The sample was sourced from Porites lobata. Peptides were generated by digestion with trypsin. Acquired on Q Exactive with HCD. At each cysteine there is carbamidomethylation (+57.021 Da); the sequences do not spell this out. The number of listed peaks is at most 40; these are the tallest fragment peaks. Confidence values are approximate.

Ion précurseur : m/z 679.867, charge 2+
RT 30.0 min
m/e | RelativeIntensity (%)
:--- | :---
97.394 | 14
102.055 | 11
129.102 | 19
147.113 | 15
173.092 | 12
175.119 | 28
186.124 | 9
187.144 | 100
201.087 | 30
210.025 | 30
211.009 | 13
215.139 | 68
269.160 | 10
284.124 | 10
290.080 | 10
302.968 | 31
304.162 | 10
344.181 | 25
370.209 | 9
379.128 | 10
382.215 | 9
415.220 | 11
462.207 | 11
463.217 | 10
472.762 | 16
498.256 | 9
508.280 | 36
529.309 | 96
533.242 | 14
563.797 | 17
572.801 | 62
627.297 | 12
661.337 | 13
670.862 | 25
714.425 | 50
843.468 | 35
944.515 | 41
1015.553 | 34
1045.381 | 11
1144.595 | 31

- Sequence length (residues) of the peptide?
  Length: 13 residues.

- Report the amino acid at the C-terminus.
  R, arginine.

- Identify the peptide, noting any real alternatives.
  * TLEATEGKPGSLR [0.99]

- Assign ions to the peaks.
  y1 (175.119) | y5 (529.309) | y7 (714.425) | y8 (843.468) | y9 (944.515) | y9²⁺ (472.762) | y10 (1015.553) | y10²⁺ (508.280) | y11 (1144.595) | y11²⁺ (572.801) | b2 (215.139) | b3 (344.181) | b4 (415.220) | y11-H2O²⁺ (563.797) | b5-H2O (498.256) | b6-H2O (627.297) | a2 (187.144) | p-H2O²⁺ (670.862) | int(AT) (173.092) | int(GK) (186.124) | int(EA) (201.087) | int(KPGS) (370.209) | immonium E (102.055)

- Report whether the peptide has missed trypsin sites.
  The peptide contains none.

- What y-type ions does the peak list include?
  y1, y5, y7, y8, y9, y10 and y11.